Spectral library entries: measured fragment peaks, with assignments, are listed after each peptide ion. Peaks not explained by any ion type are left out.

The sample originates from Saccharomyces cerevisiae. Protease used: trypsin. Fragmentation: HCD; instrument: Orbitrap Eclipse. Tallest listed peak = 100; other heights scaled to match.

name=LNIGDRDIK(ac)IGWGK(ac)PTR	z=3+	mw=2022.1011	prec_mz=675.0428
      Mass     height        ion
   159.092         18     imm(W)
   175.120         20         y1
   200.140          5         a2
   211.109         11     b2-NH3
   228.135         36         b2
   244.109          7     int GW
   256.203          7 int IK(ac)-CO
   284.199          6 int IK(ac)
   341.220          5         b3
   356.193          7     y3-NH3
   373.221         22         y3
   385.205          5   y6-NH3^2
   399.225         12 int DIK(ac)
   543.327          5         y4
   600.348         59         y5
   784.396         13         b7
   786.427         36         y6
   813.447          5      y13^2
   841.953         57      y14^2
   843.448        100         y7
   897.481         28         b8
   898.494         62      y15^2
   955.515         31      y16^2
   956.529         48         y8
  1050.562          5     b9-NH3
  1067.584         34         b9
  1152.672          7        a10
  1180.677          7        b10
  1237.693         14        b11
$$$$
Match confidence: 90%

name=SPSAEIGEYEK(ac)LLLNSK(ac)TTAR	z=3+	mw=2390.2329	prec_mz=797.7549
      Mass     height        ion
   175.119         15         y1
   199.181         13  int LL-CO
   227.176          5     int LL
   282.147          4 int EK(ac)-H2O
   300.157          5 int EK(ac)
   347.205          9         y3
   448.252         15         y4
   454.196          4     b5-H2O
   463.220          8 int YEK(ac)
   472.205         13         b5
   557.294          4         a6
   585.289         16         b6
   617.287         17      b11^2
   618.357         15         y5
   642.307          4         b7
   705.390         38         y6
   771.354         18         b8
   801.425          7     y7-H2O
   802.407         11     y7-NH3
   819.434        100         y7
   878.438          9  b16-H2O^2
   915.494         18     y8-NH3
   932.518         80         y8
   934.416          8         b9
  1028.576         11     y9-NH3
  1045.603         51         y9
  1063.461         19        b10
  1158.688         22        y10
  1215.552          9    b11-H2O
  1233.568         29        b11
  1328.640          4    b12-H2O
  1328.797          5        y11
  1346.652         13        b12
$$$$
Match confidence: 90%

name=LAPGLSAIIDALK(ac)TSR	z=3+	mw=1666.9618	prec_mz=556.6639
      Mass     height        ion
   143.118          4 imm(K(ac))
   157.134         24         a2
   175.120         22         y1
   185.129         19         b2
   258.144          6    int GLS
   262.151         14         y2
   267.157          8       y4^2
   268.166         40    int PGL
   272.161          5    int LSA
   300.156         14    int IDA
   323.698          9       y5^2
   355.199         12   int PGLS
   363.200         44         y3
   426.236         41  int PGLSA
   511.325         14         a6
   521.308          6     b6-H2O
   533.306         75         y4
   539.320         41         b6
   610.357         16         b7
   628.381          7     y5-H2O
   646.390         43         y5
   717.426         47         y6
   723.443         12         b8
   832.454        100         y7
   945.539         37         y8
  1058.623          9         y9
  1216.690          8        y11
$$$$
Match confidence: 99%